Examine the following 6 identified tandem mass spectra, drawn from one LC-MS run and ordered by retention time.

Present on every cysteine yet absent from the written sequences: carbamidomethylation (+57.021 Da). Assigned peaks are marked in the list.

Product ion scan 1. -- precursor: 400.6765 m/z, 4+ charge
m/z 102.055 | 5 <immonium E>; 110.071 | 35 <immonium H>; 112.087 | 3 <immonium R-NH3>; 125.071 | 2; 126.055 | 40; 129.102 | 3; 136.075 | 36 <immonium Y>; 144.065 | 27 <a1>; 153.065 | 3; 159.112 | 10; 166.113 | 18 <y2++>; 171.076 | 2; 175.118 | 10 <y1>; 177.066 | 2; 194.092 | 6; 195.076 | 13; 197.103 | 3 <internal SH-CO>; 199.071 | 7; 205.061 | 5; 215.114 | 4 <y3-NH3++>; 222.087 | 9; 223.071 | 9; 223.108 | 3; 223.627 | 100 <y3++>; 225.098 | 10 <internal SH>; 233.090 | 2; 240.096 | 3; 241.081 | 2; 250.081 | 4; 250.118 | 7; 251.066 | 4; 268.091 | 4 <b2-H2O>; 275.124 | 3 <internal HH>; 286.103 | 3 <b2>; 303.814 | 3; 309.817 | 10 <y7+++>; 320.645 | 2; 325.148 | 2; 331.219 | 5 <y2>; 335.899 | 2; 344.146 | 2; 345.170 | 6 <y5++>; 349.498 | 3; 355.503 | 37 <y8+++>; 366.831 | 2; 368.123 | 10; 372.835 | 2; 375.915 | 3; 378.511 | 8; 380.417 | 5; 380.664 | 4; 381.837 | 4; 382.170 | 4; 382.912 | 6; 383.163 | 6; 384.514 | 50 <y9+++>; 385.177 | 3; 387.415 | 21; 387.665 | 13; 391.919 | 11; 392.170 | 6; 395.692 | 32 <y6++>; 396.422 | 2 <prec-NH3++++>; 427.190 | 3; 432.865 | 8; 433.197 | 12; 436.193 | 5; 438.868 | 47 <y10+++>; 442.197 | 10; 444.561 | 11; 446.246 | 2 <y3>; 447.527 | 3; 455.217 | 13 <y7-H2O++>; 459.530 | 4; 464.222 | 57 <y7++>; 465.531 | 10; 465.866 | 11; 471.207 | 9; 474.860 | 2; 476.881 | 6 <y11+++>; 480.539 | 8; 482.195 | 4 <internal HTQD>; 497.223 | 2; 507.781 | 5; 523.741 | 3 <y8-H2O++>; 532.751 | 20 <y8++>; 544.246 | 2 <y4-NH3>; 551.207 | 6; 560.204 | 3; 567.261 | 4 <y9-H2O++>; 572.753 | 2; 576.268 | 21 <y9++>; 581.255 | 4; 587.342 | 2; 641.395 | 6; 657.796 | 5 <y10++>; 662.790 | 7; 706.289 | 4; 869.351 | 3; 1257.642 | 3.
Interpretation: [Acetyl]-ENYSHHTQDDRR
Confidence in the match: confident, 99%
Other candidates: none
Precursor mass error: -3.3 ppm
Protein match: TATA-binding protein-associated factor 2N (TAF15, Q92804)
Measured neutral mass: 1598.677 Da

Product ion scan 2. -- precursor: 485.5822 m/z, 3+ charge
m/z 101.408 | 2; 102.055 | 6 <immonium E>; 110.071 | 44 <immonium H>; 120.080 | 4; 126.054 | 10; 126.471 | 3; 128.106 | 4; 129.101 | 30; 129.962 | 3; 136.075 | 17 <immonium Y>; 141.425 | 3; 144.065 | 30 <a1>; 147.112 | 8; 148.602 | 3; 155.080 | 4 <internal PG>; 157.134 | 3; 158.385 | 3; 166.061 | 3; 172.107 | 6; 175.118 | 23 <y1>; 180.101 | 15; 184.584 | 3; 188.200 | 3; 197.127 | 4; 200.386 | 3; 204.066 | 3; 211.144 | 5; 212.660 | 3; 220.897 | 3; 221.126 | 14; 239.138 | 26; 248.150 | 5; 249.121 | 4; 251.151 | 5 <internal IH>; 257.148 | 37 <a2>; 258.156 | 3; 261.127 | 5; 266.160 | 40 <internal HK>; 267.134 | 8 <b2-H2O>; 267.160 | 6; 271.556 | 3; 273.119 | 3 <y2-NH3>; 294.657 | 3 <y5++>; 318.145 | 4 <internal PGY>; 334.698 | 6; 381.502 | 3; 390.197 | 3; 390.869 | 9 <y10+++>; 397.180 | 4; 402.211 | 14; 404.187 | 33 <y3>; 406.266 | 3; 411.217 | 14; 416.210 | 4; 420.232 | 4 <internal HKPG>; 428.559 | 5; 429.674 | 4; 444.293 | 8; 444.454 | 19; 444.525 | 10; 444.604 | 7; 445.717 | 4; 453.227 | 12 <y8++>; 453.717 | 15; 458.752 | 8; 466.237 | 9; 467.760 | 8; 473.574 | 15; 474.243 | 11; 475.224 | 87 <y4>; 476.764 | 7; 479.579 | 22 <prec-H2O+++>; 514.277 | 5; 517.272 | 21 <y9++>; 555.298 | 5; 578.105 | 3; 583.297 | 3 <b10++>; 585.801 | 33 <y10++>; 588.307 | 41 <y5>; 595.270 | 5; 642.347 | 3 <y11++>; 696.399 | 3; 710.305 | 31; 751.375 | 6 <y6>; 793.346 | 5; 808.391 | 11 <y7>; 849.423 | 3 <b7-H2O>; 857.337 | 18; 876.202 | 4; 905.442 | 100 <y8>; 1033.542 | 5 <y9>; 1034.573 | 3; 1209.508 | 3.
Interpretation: [Acetyl]-EIHKPGYLANDR
Confidence in the match: confident, 99%
Other candidates: none
Precursor mass error: -4.5 ppm
Protein match: Radixin (RDX, P35241)
Measured neutral mass: 1453.725 Da

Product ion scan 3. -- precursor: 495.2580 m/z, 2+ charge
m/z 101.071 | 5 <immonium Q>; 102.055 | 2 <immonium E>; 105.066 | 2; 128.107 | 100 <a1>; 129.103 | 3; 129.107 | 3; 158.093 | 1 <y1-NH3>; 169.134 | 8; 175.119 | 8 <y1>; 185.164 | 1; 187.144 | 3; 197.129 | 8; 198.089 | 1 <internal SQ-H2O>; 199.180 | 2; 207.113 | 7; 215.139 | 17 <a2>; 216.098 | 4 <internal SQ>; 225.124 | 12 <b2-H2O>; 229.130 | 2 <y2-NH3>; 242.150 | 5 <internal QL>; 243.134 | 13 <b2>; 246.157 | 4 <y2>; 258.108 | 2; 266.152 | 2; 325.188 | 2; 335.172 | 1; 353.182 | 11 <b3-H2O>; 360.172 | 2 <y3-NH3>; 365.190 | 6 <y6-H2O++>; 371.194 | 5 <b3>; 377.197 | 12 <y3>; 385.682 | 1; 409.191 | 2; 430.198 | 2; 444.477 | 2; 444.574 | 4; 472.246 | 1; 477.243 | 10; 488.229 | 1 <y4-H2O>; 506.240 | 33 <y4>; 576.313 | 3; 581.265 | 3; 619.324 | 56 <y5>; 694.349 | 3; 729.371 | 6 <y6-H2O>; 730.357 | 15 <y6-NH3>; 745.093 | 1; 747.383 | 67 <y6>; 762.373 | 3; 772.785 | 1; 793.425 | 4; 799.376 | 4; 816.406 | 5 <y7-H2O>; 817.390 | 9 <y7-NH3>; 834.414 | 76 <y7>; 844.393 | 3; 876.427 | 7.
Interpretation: [Acetyl]-ISQLEMAR
Confidence in the match: confident, 99%
Other candidates: none
Precursor mass error: +0.3 ppm
Protein match: Moesin (MSN, P26038)
Measured neutral mass: 988.501 Da

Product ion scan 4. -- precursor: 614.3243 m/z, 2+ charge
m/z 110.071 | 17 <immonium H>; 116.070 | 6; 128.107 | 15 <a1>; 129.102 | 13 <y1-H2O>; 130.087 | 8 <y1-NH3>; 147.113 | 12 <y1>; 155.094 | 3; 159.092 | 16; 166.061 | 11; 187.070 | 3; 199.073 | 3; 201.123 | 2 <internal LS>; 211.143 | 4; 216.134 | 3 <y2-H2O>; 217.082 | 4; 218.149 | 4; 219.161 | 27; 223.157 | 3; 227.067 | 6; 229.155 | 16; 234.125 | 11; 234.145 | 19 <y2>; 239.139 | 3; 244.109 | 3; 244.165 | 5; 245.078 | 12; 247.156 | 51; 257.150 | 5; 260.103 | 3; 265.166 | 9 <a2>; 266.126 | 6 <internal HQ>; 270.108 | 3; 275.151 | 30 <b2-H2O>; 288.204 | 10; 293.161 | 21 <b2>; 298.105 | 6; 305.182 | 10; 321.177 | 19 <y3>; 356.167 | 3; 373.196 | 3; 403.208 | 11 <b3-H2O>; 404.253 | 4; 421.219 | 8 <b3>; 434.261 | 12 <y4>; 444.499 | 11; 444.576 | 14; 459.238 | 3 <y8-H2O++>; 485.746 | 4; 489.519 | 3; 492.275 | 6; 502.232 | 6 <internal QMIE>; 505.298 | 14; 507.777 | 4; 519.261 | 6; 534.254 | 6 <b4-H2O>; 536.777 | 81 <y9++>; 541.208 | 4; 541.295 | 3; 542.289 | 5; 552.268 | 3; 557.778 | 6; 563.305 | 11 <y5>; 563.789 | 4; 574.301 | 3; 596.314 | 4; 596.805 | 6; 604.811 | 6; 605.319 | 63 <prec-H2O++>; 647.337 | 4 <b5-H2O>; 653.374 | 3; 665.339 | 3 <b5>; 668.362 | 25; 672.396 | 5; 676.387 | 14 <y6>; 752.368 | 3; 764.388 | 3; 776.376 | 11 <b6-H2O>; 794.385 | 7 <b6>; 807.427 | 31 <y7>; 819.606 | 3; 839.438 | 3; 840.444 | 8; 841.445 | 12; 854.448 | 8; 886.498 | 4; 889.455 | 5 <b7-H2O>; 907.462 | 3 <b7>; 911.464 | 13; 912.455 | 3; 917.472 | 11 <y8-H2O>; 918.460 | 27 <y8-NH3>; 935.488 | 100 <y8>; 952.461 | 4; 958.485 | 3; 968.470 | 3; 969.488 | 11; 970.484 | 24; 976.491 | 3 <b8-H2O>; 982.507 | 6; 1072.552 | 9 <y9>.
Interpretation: [Acetyl]-LHQMIELSSK
Confidence in the match: confident, 99%
Other candidates: none
Precursor mass error: +0.9 ppm
Protein match: Heat shock 70 kDa protein 12A (HSPA12A, O43301)
Measured neutral mass: 1226.634 Da

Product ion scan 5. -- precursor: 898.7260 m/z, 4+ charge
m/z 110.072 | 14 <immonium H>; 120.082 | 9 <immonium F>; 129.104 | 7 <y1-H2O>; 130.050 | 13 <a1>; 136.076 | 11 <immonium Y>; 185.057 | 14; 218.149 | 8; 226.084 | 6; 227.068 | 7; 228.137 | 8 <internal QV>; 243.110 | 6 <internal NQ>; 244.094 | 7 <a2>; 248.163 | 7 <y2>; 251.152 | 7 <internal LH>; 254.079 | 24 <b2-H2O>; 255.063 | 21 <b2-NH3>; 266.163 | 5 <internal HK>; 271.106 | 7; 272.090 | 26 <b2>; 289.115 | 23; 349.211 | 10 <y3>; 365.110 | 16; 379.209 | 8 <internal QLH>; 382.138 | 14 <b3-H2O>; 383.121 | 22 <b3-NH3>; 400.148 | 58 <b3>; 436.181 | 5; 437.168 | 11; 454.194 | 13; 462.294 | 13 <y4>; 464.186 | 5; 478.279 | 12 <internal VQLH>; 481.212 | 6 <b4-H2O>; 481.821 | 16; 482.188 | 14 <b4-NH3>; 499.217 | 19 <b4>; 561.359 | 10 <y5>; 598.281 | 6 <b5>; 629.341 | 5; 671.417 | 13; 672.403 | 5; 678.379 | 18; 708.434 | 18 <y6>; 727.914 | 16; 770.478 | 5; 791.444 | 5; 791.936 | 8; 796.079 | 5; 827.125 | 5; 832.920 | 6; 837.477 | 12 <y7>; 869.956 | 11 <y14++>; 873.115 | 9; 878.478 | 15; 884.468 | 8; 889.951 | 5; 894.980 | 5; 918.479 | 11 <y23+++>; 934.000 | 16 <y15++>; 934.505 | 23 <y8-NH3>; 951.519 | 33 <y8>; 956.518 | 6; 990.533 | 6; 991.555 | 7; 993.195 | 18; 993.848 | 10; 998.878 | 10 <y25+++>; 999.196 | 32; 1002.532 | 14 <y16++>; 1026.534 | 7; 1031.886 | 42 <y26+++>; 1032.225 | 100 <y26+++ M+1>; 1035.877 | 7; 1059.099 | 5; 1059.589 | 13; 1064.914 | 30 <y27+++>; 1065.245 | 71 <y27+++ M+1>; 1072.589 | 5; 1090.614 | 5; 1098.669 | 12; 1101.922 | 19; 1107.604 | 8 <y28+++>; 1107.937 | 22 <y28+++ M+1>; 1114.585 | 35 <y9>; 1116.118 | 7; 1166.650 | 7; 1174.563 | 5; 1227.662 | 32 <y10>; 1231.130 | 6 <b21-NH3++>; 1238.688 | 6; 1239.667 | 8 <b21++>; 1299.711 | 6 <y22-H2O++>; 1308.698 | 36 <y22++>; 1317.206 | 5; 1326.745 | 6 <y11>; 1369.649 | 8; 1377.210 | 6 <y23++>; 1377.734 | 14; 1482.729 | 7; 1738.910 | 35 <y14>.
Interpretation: [Acetyl]-DNQVVQLHPSTVLDHKPEWVLYNEFVLTTK
Confidence in the match: confident, 99%
Other candidates: none
Precursor mass error: +9.4 ppm
Protein match: ATP-dependent RNA helicase DHX15 (DHX15, O43143)
Measured neutral mass: 3590.875 Da

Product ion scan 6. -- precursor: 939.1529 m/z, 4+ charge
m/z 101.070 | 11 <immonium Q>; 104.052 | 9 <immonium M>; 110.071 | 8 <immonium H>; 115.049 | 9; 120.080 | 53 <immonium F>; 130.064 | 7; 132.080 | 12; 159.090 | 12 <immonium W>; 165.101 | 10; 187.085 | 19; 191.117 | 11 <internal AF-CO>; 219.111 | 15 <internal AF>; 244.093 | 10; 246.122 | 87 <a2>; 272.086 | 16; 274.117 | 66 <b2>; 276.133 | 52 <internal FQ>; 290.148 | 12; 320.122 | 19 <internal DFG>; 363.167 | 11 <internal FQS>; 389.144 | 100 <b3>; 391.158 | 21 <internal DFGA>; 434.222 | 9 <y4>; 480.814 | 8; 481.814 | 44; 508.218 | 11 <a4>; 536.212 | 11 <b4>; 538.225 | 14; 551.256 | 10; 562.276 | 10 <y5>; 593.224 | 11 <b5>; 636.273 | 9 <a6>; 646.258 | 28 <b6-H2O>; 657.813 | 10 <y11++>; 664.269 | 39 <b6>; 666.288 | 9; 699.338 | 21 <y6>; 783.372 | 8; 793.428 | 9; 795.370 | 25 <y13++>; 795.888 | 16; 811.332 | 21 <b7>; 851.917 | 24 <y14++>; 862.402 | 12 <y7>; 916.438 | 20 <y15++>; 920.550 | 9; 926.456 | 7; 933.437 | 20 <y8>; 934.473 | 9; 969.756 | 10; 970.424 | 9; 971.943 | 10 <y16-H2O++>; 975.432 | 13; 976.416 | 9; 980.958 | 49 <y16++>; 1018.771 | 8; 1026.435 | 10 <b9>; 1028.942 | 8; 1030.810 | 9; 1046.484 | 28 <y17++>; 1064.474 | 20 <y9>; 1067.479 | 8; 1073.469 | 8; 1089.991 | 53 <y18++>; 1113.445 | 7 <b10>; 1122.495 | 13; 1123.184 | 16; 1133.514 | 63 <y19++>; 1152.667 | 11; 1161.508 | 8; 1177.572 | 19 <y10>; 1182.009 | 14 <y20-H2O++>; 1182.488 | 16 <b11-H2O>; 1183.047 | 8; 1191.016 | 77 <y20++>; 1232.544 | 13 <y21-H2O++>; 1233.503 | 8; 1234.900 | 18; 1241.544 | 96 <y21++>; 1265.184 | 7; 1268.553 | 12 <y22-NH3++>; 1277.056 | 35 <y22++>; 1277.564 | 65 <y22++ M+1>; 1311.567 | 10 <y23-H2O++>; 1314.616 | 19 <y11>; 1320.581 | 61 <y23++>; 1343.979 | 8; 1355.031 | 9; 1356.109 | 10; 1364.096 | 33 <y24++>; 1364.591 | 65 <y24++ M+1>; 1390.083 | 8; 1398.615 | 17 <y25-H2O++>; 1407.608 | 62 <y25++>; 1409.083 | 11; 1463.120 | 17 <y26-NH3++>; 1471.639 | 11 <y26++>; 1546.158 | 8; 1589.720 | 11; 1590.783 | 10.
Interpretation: SWDFGAFQSSSATDSSMEEIFQHLMAYHQEASK at M+1
Confidence in the match: fairly confident, 85%
Other candidates: none
Protein match: Interferon-induced GTP-binding protein Mx1 (MX1, P20591)
Measured neutral mass: 3752.582 Da (M+1 peak)

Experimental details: The origin of the sample is Homo sapiens. Digestion enzyme: trypsin. These are HCD spectra.